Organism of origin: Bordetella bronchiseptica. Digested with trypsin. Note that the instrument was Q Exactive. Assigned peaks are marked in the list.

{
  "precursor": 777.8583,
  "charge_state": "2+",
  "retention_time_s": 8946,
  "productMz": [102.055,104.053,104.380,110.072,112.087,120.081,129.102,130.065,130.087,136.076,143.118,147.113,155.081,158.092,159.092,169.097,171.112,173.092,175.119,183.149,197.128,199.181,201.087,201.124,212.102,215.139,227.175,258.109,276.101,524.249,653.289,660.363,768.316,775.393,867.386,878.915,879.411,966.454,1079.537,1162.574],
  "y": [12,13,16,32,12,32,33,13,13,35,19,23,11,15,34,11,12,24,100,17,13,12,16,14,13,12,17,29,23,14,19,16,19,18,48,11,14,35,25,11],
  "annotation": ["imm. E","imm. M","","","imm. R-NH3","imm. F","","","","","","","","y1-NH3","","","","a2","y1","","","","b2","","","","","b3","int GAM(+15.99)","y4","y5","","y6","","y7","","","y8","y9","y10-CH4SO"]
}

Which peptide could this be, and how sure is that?
AEGAM(+15.99)LVVDESFDR
Estimated probability: 99%
Other candidates: none close

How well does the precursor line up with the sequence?
By calculation the m/z is 777.8589, which means an error of -0.7 ppm.

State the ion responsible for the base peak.
At m/z 175.119: y1, corresponding to the last residue (R), charge 1+.